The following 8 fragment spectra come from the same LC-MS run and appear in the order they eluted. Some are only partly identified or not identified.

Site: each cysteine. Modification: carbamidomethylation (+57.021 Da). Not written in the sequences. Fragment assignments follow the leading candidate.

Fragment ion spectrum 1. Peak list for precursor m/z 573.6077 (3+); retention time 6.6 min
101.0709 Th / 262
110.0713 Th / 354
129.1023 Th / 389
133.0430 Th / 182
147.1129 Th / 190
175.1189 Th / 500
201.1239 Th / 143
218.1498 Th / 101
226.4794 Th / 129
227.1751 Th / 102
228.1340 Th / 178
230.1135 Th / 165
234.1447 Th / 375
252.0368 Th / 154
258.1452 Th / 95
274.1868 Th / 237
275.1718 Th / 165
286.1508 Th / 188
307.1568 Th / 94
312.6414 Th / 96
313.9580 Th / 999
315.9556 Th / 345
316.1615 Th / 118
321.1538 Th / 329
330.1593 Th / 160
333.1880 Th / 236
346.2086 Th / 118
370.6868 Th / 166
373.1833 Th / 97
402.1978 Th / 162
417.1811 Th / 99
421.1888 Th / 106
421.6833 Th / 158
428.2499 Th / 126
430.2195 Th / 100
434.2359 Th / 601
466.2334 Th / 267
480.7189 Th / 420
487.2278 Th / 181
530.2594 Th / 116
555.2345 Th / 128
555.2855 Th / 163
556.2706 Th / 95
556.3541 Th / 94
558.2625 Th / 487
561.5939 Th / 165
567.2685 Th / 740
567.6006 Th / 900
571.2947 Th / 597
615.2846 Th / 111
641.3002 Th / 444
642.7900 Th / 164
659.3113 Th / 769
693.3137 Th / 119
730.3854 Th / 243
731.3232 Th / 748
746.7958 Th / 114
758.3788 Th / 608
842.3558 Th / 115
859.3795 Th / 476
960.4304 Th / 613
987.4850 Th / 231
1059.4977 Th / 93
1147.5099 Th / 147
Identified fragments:
* 101.0709 = Imm-Q
* 110.0713 = Imm-H
* 133.0430 = Imm-C(cam)
* 175.1189 = y1+
* 201.1239 = int TV
* 230.1135 = int TQ
* 286.1508 = y5++
* 316.1615 = y3-NH3+
* 321.1538 = b6-H2O++
* 330.1593 = b6++
* 333.1880 = y3+
* 370.6868 = b7-H2O++
* 373.1833 = b3+
* 421.1888 = y7-H2O++
* 421.6833 = y7-NH3++
* 430.2195 = b8++
* 434.2359 = y4+
* 480.7189 = y8++
* 487.2278 = b4+
* 558.2625 = b5+
* 567.2685 = precursor-H2O+++
* 567.6006 = precursor-NH3+++
* 571.2947 = y5+
* 641.3002 = b6-H2O+
* 642.7900 = b11++
* 659.3113 = b6+
* 693.3137 = b12++
* 730.3854 = a7+
* 731.3232 = y6+
* 758.3788 = b7+
* 842.3558 = y7-NH3+
* 859.3795 = y7+
* 960.4304 = y8+
* 987.4850 = b9+
* 1059.4977 = y9+
* 1147.5099 = b10+
ID: RSENATVTQCHTGTR as its M+1 isotope, probability 99%
Backbone bonds with an ion: 11 of 14
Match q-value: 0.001
Observed mass: 1717.801 Da (M+1 peak)

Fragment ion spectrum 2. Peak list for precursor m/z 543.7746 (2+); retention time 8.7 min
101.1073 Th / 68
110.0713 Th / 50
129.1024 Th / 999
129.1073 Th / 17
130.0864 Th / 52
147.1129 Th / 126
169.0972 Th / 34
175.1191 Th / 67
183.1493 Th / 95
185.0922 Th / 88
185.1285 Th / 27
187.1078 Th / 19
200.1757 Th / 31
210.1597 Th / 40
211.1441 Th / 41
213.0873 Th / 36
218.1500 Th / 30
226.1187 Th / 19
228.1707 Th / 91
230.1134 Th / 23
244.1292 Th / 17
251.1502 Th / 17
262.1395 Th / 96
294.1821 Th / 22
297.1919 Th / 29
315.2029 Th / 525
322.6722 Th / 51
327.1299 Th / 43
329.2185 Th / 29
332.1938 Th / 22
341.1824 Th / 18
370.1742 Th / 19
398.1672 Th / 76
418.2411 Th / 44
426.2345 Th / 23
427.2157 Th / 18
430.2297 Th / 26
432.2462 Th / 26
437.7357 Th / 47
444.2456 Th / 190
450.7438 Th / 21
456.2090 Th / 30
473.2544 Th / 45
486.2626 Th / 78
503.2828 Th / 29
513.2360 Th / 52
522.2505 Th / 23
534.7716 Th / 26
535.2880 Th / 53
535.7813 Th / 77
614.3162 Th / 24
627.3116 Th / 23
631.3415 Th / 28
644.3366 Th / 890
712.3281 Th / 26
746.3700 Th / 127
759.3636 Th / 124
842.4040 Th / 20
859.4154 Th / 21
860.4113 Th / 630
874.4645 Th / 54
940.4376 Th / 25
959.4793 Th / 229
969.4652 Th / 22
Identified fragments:
* 101.1073 = Imm-K
* 129.1024 = y1-H2O+
* 130.0864 = y1-NH3+
* 147.1129 = y1+
* 185.0922 = a2+
* 213.0873 = b2+
* 244.1292 = y2-H2O+
* 262.1395 = y2+
* 341.1824 = b3+
* 432.2462 = y4+
* 437.7357 = y8++
* 456.2090 = b4+
* 473.2544 = y9++
* 503.2828 = y5+
* 534.7716 = precursor-H2O++
* 614.3162 = y6-NH3+
* 631.3415 = y6+
* 712.3281 = b7+
* 746.3700 = y7+
* 874.4645 = y8+
* 940.4376 = b9+
ID: (+26.02)-DAKDQAGIDK, probability 85% or none of these, probability 15%
Backbone bonds with an ion: 9 of 9
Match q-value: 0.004
Observed mass: 1085.535 Da

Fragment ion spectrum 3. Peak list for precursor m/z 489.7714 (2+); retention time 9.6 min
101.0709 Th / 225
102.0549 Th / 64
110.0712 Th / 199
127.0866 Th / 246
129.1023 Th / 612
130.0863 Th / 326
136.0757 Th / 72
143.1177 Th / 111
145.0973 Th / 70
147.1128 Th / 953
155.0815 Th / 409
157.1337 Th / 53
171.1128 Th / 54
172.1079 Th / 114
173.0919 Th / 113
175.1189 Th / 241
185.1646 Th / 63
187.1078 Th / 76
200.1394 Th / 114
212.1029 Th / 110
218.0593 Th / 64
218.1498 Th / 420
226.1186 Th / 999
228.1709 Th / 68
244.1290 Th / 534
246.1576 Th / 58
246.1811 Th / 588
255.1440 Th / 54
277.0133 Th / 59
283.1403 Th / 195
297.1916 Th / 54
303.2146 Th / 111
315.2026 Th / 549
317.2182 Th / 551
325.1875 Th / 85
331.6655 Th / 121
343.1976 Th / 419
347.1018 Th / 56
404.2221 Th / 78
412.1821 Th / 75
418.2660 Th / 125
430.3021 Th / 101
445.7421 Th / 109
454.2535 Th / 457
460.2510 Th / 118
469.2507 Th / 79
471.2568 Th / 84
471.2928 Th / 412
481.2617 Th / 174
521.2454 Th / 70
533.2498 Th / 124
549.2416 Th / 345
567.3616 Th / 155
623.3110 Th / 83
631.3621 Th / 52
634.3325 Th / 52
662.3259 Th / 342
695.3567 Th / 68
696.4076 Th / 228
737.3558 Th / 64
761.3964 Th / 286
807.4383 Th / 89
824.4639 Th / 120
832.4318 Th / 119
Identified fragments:
* 101.0709 = Imm-Q
* 102.0549 = Imm-E
* 110.0712 = Imm-H
* 127.0866 = a2+
* 129.1023 = y1-H2O+
* 130.0863 = y1-NH3+
* 143.1177 = int VA-CO
* 147.1128 = y1+
* 155.0815 = b2+
* 171.1128 = int VA
* 200.1394 = y2-H2O+
* 218.1498 = y2+
* 255.1440 = a3+
* 283.1403 = b3+
* 317.2182 = y3+
* 331.6655 = b6++
* 404.2221 = y7-NH3++
* 412.1821 = b4+
* 430.3021 = y4+
* 481.2617 = precursor-NH3++
* 521.2454 = a5+
* 549.2416 = b5+
* 567.3616 = y5+
* 634.3325 = a6+
* 662.3259 = b6+
* 696.4076 = y6+
* 761.3964 = b7+
* 807.4383 = y7-NH3+
* 824.4639 = y7+
* 832.4318 = b8+
ID: (+26.02)-AGQEHLVAK, probability 35% or none of these, probability 65%
Observed mass: 977.528 Da

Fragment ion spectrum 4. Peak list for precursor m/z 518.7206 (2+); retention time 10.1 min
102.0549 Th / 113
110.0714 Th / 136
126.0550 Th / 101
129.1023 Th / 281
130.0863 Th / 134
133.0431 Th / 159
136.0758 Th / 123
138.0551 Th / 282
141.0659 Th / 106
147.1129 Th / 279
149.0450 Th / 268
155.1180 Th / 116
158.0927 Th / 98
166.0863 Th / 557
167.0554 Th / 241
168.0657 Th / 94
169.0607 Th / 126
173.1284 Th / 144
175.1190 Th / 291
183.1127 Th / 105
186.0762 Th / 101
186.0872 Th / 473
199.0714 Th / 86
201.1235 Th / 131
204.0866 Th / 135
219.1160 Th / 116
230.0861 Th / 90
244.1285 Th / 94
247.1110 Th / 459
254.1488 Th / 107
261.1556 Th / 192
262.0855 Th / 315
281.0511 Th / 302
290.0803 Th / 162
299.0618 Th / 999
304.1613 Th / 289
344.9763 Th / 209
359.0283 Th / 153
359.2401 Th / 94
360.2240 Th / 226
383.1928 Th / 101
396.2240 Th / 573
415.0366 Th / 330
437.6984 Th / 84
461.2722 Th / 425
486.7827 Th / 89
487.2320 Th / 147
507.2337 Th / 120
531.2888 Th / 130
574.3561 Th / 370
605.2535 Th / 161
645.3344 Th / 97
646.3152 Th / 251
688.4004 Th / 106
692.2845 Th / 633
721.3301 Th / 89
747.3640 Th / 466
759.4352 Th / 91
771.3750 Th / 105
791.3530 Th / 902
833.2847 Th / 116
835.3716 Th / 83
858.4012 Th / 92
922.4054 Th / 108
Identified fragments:
* 102.0549 = Imm-E
* 133.0431 = a1+
* 158.0927 = y1-NH3+
* 175.1190 = y1+
* 262.0855 = a2+
* 290.0803 = b2+
* 359.2401 = y3+
* 531.2888 = y5+
* 646.3152 = y6+
* 747.3640 = y7+
* 858.4012 = y8-H2O+
ID: CETN(+0.98)GDAIR, probability 85% or none of these, probability 15%
Backbone bonds with an ion: 5 of 8
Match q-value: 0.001
Observed mass: 1035.427 Da

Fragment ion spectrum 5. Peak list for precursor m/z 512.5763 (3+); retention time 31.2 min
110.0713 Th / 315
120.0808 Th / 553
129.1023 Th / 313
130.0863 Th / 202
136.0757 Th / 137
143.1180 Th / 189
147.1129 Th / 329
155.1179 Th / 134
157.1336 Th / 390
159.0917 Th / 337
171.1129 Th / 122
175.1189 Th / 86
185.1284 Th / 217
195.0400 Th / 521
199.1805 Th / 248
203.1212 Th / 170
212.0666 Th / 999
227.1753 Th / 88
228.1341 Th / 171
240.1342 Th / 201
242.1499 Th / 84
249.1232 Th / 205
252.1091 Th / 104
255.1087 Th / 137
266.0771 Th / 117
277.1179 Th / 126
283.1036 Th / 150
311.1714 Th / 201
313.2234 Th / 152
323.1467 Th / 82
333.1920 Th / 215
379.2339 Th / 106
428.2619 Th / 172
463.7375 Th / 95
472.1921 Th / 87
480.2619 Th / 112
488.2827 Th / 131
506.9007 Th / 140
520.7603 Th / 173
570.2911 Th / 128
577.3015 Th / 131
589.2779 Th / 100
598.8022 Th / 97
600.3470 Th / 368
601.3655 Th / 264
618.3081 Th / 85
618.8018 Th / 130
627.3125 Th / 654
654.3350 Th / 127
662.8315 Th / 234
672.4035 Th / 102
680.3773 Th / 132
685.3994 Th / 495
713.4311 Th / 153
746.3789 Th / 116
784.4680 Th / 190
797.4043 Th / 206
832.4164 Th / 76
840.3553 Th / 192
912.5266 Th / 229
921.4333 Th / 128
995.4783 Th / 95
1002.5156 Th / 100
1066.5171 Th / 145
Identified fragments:
* 110.0713 = Imm-H
* 120.0808 = Imm-F
* 129.1023 = y1-H2O+
* 130.0863 = y1-NH3+
* 147.1129 = y1+
* 159.0917 = Imm-W
* 195.0400 = b2-NH3+
* 212.0666 = b2+
* 252.1091 = int NH
* 255.1087 = a3+
* 266.0771 = b3-NH3+
* 283.1036 = b3+
* 323.1467 = int HAN
* 333.1920 = y2+
* 472.1921 = b10++
* 480.2619 = y3+
* 506.9007 = precursor-NH3+++
* 570.2911 = y9++
* 598.8022 = y10++
* 618.3081 = y11-H2O++
* 618.8018 = y11-NH3++
* 627.3125 = y11++
* 662.8315 = y12++
* 680.3773 = y5+
* 1002.5156 = y8+
ID: N(-17.03)NAGGHANHSLFWK, probability 35% or NN(-17.03)AGGHANHSLFWK, probability 35% or none of these, probability 30%
Observed mass: 1534.707 Da

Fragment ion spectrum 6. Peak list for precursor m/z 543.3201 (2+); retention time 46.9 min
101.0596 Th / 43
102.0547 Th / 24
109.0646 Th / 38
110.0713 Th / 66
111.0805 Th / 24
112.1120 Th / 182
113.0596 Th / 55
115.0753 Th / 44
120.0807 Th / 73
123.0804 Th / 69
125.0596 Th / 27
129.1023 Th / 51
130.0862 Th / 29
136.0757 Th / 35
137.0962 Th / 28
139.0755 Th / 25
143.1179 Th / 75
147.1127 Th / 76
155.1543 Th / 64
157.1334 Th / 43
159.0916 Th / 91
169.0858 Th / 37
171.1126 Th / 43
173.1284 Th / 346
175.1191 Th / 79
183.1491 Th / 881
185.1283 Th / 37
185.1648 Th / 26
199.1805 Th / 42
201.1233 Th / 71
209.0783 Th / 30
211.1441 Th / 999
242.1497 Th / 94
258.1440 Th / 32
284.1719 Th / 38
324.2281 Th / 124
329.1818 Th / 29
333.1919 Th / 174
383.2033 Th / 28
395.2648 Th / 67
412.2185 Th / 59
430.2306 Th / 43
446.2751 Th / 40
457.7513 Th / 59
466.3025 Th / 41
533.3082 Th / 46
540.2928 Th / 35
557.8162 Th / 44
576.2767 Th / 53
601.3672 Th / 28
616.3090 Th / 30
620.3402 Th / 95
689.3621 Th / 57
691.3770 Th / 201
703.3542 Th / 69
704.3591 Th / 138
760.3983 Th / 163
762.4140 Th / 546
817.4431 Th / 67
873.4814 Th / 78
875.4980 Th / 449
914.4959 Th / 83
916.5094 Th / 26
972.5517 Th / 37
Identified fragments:
* 112.1120 = a1+
* 129.1023 = y1-H2O+
* 130.0862 = y1-NH3+
* 147.1127 = y1+
* 157.1334 = int AI-CO
* 159.0916 = Imm-W
* 173.1284 = int SL-CO
* 183.1491 = a2+
* 185.1283 = int AI
* 201.1233 = int SL
* 211.1441 = b2+
* 324.2281 = b3+
* 333.1919 = y2+
* 395.2648 = b4+
* 446.2751 = y3+
* 466.3025 = b5+
* 533.3082 = y4+
* 620.3402 = y5+
* 691.3770 = y6+
* 762.4140 = y7+
* 875.4980 = y8+
ID: (+26.02)-LAIAASSLWK, probability 65% or none of these, probability 35%
Observed mass: 1084.626 Da

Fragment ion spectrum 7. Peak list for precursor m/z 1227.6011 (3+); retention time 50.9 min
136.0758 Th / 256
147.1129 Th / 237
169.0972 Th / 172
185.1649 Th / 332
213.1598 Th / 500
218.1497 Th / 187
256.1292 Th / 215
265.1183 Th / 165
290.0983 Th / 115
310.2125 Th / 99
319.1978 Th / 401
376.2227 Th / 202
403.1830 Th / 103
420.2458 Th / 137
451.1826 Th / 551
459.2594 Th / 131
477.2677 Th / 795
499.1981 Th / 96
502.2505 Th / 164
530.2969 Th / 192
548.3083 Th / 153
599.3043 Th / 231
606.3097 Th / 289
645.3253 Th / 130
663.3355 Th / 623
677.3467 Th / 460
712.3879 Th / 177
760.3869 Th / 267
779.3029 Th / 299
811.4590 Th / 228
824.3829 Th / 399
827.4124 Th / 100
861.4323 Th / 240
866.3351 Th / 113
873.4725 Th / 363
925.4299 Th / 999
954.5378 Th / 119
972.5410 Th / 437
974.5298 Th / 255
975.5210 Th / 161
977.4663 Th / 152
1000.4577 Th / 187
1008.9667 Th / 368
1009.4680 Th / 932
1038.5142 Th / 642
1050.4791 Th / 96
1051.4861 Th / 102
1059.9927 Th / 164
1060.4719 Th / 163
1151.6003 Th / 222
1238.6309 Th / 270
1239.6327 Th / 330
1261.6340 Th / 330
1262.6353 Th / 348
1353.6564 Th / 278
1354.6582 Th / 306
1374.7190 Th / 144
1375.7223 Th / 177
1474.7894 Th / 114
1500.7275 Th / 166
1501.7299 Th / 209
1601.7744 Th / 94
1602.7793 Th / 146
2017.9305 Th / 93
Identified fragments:
* 136.0758 = Imm-Y
* 147.1129 = y1+
* 169.0972 = int PA
* 185.1649 = a2+
* 213.1598 = b2+
* 218.1497 = y2+
* 256.1292 = int PAS
* 265.1183 = int YT
* 290.0983 = int SSD
* 310.2125 = int PIV
* 319.1978 = y3+
* 376.2227 = b3+
* 403.1830 = int SSDI
* 420.2458 = y4+
* 451.1826 = int YTAD
* 459.2594 = b4-H2O+
* 477.2677 = b4+
* 530.2969 = b5-H2O+
* 548.3083 = b5+
* 599.3043 = int PIVSSD
* 606.3097 = y6+
* 645.3253 = b6-H2O+
* 663.3355 = b6+
* 677.3467 = y7+
* 760.3869 = b7+
* 824.3829 = y8+
* 861.4323 = y9-CH4SO+
* 873.4725 = b8+
* 925.4299 = y9+
* 954.5378 = b9-H2O+
* 972.5410 = b9+
* 1000.4577 = y19-NH3++
* 1008.9667 = y19++
* 1009.4680 = y19++ M+1
* 1038.5142 = y10+
* 1050.4791 = y20-H2O++
* 1151.6003 = y11+
* 1238.6309 = y12+
* 1239.6327 = y12+ M+1
* 1261.6340 = b12+
* 1262.6353 = b12+ M+1
* 1353.6564 = y13+
* 1354.6582 = y13+ M+1
* 1374.7190 = b13+
* 1375.7223 = b13+ M+1
* 1500.7275 = y14+
* 1501.7299 = y14+ M+1
* 1601.7744 = y15+
* 1602.7793 = y15+ M+1
ID: LVYTADPIVSSDIVSTPASCTFDSLLTM(+15.99)AEGTTAK as its M+3 isotope, probability 99%
Backbone bonds with an ion: 25 of 34
Observed mass: 3679.781 Da (M+3 peak)

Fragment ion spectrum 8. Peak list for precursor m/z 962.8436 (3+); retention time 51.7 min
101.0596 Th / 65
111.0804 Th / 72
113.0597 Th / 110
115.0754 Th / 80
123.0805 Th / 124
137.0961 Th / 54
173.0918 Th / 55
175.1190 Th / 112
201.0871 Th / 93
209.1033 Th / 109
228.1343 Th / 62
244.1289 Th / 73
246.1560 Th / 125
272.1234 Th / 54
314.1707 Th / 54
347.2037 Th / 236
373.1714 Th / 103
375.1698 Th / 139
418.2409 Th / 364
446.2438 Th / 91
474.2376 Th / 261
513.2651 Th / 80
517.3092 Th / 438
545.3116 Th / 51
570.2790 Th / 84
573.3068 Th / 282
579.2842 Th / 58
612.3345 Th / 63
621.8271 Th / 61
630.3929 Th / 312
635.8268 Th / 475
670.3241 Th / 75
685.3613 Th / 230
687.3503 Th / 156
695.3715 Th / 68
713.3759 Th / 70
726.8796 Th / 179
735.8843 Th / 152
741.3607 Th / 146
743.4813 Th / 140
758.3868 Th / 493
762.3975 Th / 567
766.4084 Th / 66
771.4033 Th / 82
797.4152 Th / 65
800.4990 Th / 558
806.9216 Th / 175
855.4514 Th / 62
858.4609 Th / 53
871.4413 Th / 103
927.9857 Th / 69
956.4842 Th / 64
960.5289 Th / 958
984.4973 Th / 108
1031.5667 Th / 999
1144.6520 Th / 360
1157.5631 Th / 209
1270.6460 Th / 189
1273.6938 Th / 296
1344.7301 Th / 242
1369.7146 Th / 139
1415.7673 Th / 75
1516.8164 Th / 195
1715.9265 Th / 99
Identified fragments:
* 173.0918 = int TA
* 175.1190 = y1+
* 201.0871 = int AE
* 228.1343 = b3+
* 244.1289 = int TAA
* 246.1560 = y2+
* 272.1234 = int AAE
* 314.1707 = int AEL
* 347.2037 = y3+
* 373.1714 = int TAAE
* 375.1698 = b4+
* 418.2409 = y4+
* 446.2438 = a5+
* 474.2376 = b5+
* 513.2651 = int PTSNI
* 517.3092 = y5+
* 545.3116 = a6+
* 573.3068 = b6+
* 612.3345 = int PTSNIV
* 630.3929 = y6+
* 670.3241 = b7-NH3+
* 687.3503 = b7+
* 741.3607 = b8-NH3+
* 743.4813 = y7+
* 758.3868 = b8+
* 800.4990 = y8+
* 956.4842 = b10+
* 960.5289 = y9+
* 1031.5667 = y10+
* 1144.6520 = y11+
* 1157.5631 = b12+
* 1270.6460 = b13+
* 1273.6938 = y12+
* 1344.7301 = y13+
* 1369.7146 = b14+
* 1415.7673 = y14+
* 1516.8164 = y15+
ID: AGVM(+15.99)VVNAPTSNIVTAAELACGLIVATAR as its M+1 isotope, probability 99%
Backbone bonds with an ion: 24 of 28
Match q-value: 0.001
Observed mass: 2885.509 Da (M+1 peak)

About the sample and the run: The proteins had been digested by trypsin. How were the spectra acquired? On Orbitrap Exploris 480, using HCD.